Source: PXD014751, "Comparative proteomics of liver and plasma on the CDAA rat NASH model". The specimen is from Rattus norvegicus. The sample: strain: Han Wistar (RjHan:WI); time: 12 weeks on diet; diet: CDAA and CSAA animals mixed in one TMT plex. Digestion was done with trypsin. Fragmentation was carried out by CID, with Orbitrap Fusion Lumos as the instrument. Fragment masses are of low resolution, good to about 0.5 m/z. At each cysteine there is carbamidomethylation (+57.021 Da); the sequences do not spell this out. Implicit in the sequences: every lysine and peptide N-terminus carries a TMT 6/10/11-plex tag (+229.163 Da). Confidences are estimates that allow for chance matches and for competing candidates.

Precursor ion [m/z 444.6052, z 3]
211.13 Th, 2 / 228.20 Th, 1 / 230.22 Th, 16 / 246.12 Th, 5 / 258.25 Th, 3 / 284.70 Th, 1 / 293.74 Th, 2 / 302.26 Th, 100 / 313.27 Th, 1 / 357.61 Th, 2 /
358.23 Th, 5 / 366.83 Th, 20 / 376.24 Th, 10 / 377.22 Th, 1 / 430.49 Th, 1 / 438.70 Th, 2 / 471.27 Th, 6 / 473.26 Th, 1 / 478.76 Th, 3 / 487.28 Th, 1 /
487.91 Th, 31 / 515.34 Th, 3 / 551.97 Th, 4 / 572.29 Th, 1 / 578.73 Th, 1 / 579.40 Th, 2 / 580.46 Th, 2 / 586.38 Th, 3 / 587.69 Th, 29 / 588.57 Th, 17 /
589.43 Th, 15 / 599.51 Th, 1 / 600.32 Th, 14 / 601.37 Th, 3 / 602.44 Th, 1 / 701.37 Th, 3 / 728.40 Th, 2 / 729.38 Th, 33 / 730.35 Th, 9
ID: QIEEARK
ID confidence: very high
Formula: C52[13C]8H104N14[15N]2O17
Monoisotopic mass: 1330.7974 Da
Stretches of unproven order: A5-R6
Matched peaks:
| m/z | ion |
|---|---|
| 302.26 | y3++ |
| 366.83 | y4++ |
| 376.24 | y1 |
| 377.22 | y1 M+1 |
| 471.27 | b2 |
| 487.91 | y6++ |
| 515.34 | y2-NH3 |
| 586.38 | y3-NH3 |
| 600.32 | b3 |
| 601.37 | b3 M+1 |
| 729.38 | b4 |
| 730.35 | b4 M+1 |